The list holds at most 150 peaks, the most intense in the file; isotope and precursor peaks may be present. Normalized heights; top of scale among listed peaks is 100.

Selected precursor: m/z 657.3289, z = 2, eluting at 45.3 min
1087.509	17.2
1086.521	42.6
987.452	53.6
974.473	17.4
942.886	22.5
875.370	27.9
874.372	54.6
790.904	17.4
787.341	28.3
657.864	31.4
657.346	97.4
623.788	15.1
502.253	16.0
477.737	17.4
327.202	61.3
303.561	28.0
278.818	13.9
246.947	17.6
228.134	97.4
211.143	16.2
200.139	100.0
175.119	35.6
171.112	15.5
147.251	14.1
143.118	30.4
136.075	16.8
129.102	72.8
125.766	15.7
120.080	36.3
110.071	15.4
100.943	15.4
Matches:
1) NIVLSGGSTM(diox)FR, doubtful, 35%
2) something else, leaning, 65%
Precursor neutral mass: 1312.643 Da
Peak identities:
175.12	y1
787.34	y7
874.37	y8
987.45	y9
1086.52	y10
228.13	b2
327.20	b3
200.14	a2
120.08	imm F
875.37	y8 isotope

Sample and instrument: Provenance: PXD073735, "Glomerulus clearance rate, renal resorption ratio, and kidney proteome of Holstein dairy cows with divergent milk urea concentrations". The sample material stems from Bos taurus. Sample conditions: strain: German Holstein; material: kidney cortex and medulla; medium: total mixed ration, 15% crude protein. enzyme=trypsin. For these measurements the instrument was Q Exactive HF.